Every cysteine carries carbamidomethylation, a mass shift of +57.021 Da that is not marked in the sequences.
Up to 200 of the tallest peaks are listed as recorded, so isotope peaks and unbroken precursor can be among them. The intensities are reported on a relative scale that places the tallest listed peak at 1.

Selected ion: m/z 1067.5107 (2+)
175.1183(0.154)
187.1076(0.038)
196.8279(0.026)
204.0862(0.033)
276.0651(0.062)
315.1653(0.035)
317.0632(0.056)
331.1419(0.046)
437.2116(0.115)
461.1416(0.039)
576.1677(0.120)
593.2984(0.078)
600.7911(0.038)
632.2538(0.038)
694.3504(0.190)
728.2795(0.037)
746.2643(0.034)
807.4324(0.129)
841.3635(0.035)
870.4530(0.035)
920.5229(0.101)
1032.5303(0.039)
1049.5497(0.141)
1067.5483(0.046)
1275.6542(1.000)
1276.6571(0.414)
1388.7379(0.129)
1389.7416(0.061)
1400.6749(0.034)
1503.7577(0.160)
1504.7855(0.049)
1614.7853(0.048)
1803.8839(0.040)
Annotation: 175.1183 (y1+ +R); 437.2116 (y3+ +FD); 593.2984 (y5+ +GV); 694.3504 (y6+ +T); 807.4324 (y7+ +L); 920.5229 (y8+ +L); 1049.5497 (y9+ +E); 1275.6542 (y11+ +PE); 1388.7379 (y12+ +L); 1503.7577 (y13+ +D); 1803.8839 (y16+ +DGQ); 331.1419 (b3+ +GIC); 746.2643 (b7+); 1032.5303 (y9-NH3+); 1614.7853 (y14-NH3+); 276.0651 (internal CD); 461.1416 (internal CDGQ); 1276.6571 (y11+ isotope); 1389.7416 (y12+ isotope)
Rank 1: GICDGQDLPEELLTGVFDR (99%)
PTMs: only the fixed ones; Error: +0.9 ppm; Share of listed intensity explained: 83%; Bond coverage: 11 of 18; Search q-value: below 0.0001; Protein match: SEC7 domain-containing protein (PTTT1_LOCUS23161, A0A8J9X405); Protein's organism: Phaeodactylum tricornutum

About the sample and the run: Organism of origin: Phaeodactylum tricornutum. Sample conditions: material: cells. Peptides were produced with trypsin as the protease. MS used: Q Exactive Plus.